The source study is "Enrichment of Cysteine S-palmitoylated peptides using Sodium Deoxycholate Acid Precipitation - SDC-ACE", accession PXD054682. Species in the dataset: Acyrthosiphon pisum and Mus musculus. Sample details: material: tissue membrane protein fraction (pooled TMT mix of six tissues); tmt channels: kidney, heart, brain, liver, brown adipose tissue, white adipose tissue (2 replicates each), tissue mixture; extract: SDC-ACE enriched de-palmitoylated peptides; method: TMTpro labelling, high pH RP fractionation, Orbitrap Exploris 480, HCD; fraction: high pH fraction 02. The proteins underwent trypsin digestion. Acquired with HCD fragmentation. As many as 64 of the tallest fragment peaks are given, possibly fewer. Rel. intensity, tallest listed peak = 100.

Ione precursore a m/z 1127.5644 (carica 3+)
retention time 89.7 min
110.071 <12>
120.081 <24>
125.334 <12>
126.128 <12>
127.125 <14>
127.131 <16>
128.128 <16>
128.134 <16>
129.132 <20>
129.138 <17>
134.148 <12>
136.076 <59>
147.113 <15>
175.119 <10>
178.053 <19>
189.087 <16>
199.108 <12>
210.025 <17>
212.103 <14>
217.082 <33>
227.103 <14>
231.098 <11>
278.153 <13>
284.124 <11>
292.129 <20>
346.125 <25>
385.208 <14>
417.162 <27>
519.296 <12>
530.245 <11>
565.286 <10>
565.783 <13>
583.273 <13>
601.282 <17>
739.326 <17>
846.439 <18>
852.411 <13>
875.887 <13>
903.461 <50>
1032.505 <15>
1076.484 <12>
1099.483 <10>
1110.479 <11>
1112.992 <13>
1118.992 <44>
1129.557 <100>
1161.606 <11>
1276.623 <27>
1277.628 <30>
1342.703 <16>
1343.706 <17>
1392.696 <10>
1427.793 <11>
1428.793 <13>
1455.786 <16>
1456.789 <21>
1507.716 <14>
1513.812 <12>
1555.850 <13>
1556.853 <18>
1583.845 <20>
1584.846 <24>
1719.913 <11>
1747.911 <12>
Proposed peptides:
- SEEALALPRDFLLGAYQTEFPEGPTEQLMK [confident, 99%]
Modifications: none; Theoretical neutral mass: 3379.6646 Da; Error: +2.0 ppm; Intensity explained: 65%; Backbone bonds with an ion: 16 of 29; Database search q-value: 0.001; Protein match: Bifunctional epoxide hydrolase 2 (Ephx2, P34914); Protein positions: 26-55; Protein's organism: Mus musculus; Neutral mass: 3379.671 Da
Fragment assignments:
- 120.081: immonium F
- 136.076: immonium Y
- 147.113: y1
- 189.087: a2
- 199.108: internal PT
- 217.082: b2
- 227.103: internal PE
- 231.098: internal TE
- 278.153: y2
- 284.124: internal PEG
- 292.129: internal YQ
- 346.125: b3
- 385.208: internal EALA
- 417.162: b4
- 519.296: y4
- 530.245: b5
- 565.286: y10 2+
- 565.783: y10 2+ isotope
- 583.273: b6-H2O
- 601.282: b6
- 846.439: y7
- 903.461: y8
- 1032.505: y9
- 1129.557: y10
- 1276.623: y11
- 1277.628: y11 isotope
- 1342.703: b12
- 1343.706: b12 isotope
- 1427.793: a13
- 1428.793: a13 isotope
- 1455.786: b13
- 1456.789: b13 isotope
- 1555.850: a15
- 1556.853: a15 isotope
- 1583.845: b15
- 1584.846: b15 isotope